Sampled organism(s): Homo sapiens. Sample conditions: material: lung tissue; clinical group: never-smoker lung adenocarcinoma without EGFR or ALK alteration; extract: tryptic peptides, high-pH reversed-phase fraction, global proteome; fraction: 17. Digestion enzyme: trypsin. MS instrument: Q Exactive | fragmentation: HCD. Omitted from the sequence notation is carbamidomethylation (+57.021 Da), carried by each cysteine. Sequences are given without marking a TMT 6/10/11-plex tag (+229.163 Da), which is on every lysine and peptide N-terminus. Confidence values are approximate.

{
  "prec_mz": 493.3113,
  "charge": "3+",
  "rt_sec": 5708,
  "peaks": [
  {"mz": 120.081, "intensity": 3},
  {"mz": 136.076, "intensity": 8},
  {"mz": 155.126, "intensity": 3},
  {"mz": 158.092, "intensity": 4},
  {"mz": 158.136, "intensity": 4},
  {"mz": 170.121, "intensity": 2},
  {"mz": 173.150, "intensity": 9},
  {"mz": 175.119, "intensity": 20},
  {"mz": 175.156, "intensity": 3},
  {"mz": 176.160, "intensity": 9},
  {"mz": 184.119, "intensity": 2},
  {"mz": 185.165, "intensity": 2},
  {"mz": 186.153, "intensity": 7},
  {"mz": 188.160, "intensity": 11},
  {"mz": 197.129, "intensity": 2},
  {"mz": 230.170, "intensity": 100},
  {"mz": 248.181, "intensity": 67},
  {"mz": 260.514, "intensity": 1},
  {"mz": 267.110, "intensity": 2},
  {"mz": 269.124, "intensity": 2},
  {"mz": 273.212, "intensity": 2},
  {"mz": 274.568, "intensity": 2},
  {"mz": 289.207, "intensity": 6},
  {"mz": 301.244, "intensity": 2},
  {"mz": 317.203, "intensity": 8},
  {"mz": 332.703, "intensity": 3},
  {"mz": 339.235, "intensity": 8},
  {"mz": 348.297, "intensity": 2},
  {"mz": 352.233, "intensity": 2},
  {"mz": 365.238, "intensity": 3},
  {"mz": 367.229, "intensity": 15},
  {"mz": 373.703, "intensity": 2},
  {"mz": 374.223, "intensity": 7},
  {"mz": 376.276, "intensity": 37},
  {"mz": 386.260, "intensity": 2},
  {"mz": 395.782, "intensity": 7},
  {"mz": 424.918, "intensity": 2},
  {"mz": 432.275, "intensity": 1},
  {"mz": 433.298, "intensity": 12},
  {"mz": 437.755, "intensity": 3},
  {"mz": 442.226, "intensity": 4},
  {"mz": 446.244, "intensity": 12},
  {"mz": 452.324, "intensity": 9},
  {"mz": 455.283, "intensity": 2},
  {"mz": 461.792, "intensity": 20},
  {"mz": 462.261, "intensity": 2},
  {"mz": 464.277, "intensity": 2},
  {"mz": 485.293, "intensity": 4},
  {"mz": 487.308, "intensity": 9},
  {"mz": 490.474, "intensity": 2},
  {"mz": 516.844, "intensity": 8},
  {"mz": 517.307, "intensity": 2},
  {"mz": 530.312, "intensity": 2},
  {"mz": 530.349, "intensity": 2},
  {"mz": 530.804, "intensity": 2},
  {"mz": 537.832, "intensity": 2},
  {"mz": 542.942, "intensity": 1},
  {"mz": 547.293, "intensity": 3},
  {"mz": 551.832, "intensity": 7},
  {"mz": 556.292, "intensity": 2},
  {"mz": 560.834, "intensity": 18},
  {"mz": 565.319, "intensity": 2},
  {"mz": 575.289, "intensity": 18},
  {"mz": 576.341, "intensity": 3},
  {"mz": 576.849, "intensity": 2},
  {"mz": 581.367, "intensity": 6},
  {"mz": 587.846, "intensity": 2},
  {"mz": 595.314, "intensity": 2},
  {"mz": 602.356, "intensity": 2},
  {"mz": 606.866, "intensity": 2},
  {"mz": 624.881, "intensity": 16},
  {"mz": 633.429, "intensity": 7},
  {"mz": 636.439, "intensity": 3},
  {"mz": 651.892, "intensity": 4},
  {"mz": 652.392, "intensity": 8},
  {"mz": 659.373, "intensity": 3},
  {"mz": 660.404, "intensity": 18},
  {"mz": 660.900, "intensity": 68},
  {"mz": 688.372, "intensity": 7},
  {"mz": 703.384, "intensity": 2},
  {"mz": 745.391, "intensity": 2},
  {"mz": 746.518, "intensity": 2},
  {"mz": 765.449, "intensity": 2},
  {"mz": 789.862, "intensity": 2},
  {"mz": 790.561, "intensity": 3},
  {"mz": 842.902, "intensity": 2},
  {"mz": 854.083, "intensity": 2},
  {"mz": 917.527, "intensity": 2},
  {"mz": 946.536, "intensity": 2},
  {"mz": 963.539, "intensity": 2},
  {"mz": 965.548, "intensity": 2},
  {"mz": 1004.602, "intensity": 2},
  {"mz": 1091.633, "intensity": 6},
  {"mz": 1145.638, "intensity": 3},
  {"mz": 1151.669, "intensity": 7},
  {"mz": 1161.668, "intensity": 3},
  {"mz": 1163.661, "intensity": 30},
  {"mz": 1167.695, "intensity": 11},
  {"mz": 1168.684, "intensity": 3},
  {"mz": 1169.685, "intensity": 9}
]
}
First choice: SEEIGKK
Estimated probability: 0.98
Mods: only the fixed ones; Calculated monoisotopic mass: 1476.9120 Da; Intensity explained: 31%; Bonds covered: 6 of 6; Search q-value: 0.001; Order taken from the database: none
Annotation: 376.276 is y1+, 790.561 is y3+, 395.782 is y3++, 452.324 is y4++, 516.844 is y5++, 581.367 is y6++, 317.203 is b1+, 446.244 is b2+, 575.289 is b3+, 688.372 is b4+, 745.391 is b5+, 551.832 is b6++, 289.207 is a1+, 547.293 is a3+, 487.308 is prec-H2O+++, 230.170 is whole tag